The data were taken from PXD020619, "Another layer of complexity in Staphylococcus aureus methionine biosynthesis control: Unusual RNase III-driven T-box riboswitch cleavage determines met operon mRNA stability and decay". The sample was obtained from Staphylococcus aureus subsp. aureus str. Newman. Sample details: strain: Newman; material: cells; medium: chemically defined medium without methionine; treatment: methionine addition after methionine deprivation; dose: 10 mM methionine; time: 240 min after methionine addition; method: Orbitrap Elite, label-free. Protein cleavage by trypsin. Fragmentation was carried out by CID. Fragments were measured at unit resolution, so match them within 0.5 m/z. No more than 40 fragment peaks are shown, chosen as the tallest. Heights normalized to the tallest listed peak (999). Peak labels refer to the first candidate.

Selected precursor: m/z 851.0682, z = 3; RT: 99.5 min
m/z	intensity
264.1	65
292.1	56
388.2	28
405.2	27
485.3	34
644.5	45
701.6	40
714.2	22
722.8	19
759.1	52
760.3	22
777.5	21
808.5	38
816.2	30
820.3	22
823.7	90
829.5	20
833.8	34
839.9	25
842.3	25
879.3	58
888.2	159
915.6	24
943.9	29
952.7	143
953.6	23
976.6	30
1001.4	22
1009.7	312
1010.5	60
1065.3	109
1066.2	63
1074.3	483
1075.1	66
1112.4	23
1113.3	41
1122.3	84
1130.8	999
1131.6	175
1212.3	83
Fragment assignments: 388.2: y3, 976.6: y9, 644.5: y12^2+, 701.6: y13^2+, 759.1: y14^2+, 823.7: y15^2+, 888.2: y16^2+, 952.7: y17^2+, 1009.7: y18^2+, 1074.3: y19^2+, 1130.8: y20^2+, 1212.3: y21^2+, 292.1: b2, 405.2: b3, 777.5: b6, 485.3: y4-H2O, 264.1: a2, 1065.3: y19-H2O^2+ or y19-NH3^2+
ID: [Carbamidomethyl]-AYLENEEEDNPTIGDMIGDKLK
Confidence: 0.80